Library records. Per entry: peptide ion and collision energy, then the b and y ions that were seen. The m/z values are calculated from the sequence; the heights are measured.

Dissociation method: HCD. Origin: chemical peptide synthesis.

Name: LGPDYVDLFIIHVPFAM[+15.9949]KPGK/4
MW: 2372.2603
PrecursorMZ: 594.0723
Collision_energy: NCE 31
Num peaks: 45
147.113 5 y1
171.113 13 b2
204.134 5 y2
268.166 2 b3
288.662 1 y5^2
301.187 29 y3
324.181 2 y6^2
376.539 9 y10^3
383.193 9 b4
414.234 7 y11^3
429.282 7 y4
446.241 21 y8^2
451.929 2 y12^3
495.776 7 y9^2
500.951 11 y13^3
538.646 1 y14^3
546.256 18 b5
564.305 30 y10^2
576.317 10 y5
576.988 1 y15^3
610.011 1 y16^3
620.847 29 y11^2
645.324 5 b6
647.354 12 y6
664.366 2 y17^3
677.389 37 y12^2
692.369 4 b12^2
735.059 8 y19^3
741.903 5 b13^2
750.923 49 y13^2
754.066 2 y20^3
760.351 25 b7
794.423 6 y7
807.465 15 y14^2
864.979 43 y15^2
873.435 11 b8
891.476 100 y8
914.513 20 y16^2
990.544 17 y9
996.045 4 y17^2
1020.504 5 b9
1053.558 7 y18^2
1127.603 9 y10
1133.588 3 b10
1240.687 4 y11

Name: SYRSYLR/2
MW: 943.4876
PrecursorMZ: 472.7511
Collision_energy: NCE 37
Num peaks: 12
175.119 100 y1
251.103 19 b2
288.203 9 y2
329.153 1 b5^2
347.703 9 y5^2
407.204 19 b3
429.235 6 y6^2
451.266 18 y3
494.236 17 b4
538.298 90 y4
657.299 53 b5
770.383 21 b6

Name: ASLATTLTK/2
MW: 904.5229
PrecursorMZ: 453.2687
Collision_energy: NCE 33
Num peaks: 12
147.113 8 y1
159.076 22 b2
248.160 26 y2
272.160 7 b3
343.198 1 b4
361.245 14 y3
374.234 2 y7^2
462.292 14 y4
563.340 50 y5
634.377 100 y6
747.461 35 y7
834.493 13 y8

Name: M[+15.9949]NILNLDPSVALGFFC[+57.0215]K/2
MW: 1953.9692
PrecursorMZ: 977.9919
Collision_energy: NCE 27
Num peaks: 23
147.113 1 y1
262.086 48 b2
307.143 8 y2
375.170 100 b3
454.212 11 y3
488.254 19 b4
601.280 5 y4
602.297 13 b5
658.302 20 y5
715.381 17 b6
771.386 10 y6
830.408 10 b7
842.423 17 y7
941.491 3 y8
1028.523 2 y9
1113.561 1 b10
1125.576 53 y10
1240.603 27 y11
1353.687 11 y12
1354.703 10 b13
1467.730 19 y13
1580.814 15 y14
1693.898 2 y15

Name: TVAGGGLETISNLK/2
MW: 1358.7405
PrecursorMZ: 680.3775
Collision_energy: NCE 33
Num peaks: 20
147.113 13 y1
201.123 100 b2
260.197 6 y2
272.160 16 b3
329.182 2 b4
374.240 10 y3
386.203 2 b5
443.225 2 b6
459.269 1 y8^2
461.272 42 y4
544.801 2 y11^2
574.356 15 y5
580.320 4 y12^2
675.404 35 y6
804.446 42 y7
917.530 11 y8
974.552 14 y9
1031.573 19 y10
1088.595 47 y11
1159.632 98 y12